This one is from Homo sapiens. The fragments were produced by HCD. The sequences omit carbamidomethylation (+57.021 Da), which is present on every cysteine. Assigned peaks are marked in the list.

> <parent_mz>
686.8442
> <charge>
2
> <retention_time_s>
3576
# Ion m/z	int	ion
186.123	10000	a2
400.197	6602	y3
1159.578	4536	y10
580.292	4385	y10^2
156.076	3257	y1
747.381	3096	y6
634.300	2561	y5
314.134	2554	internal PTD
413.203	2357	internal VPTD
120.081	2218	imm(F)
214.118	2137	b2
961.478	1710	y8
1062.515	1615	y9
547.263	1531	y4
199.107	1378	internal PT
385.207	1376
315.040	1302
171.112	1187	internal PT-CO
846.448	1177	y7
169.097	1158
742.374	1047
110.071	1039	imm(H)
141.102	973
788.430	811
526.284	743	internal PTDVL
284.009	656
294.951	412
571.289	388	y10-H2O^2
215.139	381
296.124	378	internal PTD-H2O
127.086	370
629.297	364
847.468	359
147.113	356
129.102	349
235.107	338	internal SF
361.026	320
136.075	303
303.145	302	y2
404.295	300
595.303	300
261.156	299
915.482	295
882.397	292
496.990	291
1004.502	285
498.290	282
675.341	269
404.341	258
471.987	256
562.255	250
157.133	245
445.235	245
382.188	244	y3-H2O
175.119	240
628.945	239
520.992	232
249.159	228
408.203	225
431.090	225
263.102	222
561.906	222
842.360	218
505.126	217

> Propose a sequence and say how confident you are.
{"NVPTDVLSFPFH": "99%"}

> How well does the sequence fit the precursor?
The error is -6.2 ppm, given a calculated m/z of 686.8484.